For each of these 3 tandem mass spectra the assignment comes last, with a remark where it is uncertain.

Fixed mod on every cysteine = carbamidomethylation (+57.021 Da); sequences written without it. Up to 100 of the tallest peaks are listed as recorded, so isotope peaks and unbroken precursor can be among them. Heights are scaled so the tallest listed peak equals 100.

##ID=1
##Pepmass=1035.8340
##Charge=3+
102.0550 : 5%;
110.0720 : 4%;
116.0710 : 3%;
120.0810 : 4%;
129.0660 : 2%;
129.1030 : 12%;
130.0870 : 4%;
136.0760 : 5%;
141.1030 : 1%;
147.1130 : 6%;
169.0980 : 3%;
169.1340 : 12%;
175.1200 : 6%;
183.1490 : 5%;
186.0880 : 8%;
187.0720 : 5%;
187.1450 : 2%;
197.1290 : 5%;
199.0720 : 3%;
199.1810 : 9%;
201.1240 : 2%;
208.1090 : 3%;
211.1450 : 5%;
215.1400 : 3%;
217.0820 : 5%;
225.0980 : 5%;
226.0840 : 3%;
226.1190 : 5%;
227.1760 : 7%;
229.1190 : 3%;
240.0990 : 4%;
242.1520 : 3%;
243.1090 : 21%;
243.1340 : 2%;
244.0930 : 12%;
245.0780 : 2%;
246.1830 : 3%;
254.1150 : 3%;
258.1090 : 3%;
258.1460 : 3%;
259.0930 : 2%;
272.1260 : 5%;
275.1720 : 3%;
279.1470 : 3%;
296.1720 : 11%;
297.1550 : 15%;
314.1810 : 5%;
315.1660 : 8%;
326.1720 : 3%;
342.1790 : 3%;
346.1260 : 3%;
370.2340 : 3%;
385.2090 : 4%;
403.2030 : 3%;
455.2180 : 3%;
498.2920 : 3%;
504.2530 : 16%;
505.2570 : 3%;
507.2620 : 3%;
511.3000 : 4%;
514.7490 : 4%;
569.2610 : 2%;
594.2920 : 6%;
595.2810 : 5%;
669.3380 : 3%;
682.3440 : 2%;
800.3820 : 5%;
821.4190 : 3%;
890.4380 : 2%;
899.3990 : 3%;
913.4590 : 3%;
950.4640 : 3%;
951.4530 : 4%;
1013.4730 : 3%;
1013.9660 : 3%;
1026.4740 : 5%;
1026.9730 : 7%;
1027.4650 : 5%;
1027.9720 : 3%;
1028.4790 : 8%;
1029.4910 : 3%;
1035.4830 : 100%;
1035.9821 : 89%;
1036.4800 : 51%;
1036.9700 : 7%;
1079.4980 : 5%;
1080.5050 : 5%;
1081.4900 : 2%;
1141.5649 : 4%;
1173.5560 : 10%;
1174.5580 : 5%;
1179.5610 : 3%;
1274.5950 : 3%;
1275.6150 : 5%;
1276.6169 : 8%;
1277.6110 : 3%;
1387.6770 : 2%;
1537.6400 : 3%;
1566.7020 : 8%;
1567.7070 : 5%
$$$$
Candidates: unknown

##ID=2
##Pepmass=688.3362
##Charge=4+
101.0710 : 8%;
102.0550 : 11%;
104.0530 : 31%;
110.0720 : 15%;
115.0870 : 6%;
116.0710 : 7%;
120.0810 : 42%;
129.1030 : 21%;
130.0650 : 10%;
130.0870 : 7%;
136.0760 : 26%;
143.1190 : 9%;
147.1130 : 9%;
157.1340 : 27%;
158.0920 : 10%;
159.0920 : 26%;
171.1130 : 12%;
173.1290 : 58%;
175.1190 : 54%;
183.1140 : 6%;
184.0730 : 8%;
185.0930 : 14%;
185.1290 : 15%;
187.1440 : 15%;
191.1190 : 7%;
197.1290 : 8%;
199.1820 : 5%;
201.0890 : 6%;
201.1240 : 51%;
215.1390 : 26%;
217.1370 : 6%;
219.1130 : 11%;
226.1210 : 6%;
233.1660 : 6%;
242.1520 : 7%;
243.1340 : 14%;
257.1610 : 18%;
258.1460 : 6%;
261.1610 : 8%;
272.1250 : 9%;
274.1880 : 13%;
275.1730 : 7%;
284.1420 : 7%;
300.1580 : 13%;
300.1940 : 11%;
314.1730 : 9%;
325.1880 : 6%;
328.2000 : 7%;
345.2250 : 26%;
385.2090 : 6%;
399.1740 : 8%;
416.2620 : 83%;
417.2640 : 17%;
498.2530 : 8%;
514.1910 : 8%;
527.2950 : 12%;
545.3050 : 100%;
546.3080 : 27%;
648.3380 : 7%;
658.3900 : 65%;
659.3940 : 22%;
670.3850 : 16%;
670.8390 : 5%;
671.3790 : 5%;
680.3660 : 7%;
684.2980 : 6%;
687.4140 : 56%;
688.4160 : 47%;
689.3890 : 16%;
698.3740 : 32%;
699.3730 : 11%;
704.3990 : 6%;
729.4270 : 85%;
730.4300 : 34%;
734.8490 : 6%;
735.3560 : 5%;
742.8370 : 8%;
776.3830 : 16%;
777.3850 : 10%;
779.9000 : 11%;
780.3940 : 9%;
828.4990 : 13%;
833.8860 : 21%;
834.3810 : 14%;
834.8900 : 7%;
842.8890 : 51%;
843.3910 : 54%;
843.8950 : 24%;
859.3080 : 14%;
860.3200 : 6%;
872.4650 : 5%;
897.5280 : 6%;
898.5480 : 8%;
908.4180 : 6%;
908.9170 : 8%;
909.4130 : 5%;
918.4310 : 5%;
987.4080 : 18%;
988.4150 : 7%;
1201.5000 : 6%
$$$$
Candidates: none found

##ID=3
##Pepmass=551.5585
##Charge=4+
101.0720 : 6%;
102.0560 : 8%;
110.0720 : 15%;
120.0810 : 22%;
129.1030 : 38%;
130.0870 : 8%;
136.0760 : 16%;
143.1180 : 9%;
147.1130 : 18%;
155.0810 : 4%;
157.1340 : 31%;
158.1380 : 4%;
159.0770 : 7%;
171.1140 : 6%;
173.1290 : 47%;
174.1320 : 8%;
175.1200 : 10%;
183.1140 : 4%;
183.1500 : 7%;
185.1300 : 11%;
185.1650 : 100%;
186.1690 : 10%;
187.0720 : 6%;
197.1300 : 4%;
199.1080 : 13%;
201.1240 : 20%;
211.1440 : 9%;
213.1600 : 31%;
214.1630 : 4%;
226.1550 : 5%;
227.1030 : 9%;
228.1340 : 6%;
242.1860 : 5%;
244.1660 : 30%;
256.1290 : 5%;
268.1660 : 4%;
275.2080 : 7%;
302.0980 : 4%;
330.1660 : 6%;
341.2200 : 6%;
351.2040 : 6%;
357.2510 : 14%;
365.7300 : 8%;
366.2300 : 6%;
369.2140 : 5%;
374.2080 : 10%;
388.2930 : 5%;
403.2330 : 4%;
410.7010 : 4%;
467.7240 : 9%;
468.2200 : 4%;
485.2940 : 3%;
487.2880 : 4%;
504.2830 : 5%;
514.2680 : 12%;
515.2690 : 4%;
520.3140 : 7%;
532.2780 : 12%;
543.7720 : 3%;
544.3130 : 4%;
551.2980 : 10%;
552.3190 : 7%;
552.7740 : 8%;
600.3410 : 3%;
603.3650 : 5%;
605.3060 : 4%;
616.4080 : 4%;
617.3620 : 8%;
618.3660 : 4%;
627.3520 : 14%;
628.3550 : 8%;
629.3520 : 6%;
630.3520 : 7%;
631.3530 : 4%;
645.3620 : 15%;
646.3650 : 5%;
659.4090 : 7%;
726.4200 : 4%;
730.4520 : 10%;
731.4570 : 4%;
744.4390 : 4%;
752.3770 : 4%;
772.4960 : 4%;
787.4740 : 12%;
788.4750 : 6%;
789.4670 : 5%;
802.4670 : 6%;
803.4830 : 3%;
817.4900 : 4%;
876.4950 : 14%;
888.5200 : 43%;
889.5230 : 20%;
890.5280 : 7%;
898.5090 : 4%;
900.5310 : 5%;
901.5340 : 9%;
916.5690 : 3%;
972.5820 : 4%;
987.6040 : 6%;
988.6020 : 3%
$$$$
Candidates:
* ALPEGTGAGLHNLGLGEDIIKK, probability 90%
Theoretical neutral mass: 2202.2008 Da | Precursor mass error: +1.8 ppm | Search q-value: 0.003 | Source protein: Cyclin-dependent kinase 1 (cdc28, Q7RVB3)
Annotated peaks: [(129.10, "y1-H2O"), (157.13, "a2"), (147.11, "y1"), (110.07, "imm. H"), (185.13, "b2"), (130.09, "y1-NH3"), (102.06, "imm. E"), (275.21, "y2"), (802.47, "y7"), (789.47, "y15 2+"), (388.29, "y3"), (268.17, "y7 3+"), (616.41, "y5"), (972.58, "y9"), (898.51, "y8-NH3"), (158.14, "a2 13C")]

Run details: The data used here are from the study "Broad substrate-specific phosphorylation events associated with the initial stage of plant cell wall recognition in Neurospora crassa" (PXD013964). Sampled organism(s): Neurospora crassa. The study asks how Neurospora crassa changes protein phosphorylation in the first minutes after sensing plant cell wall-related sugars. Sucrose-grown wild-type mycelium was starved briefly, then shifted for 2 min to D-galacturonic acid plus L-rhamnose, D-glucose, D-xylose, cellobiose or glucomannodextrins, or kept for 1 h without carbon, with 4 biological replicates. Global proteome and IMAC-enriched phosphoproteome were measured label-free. The sample: strain: FGSC 2489; genotype: wild type; medium: Vogel's salts, pre-grown on 2% sucrose; treatment: D-galacturonic acid + L-rhamnose; dose: 1 mM each; time: 2 minute. Digestion was done with trypsin. Measured on Q Exactive.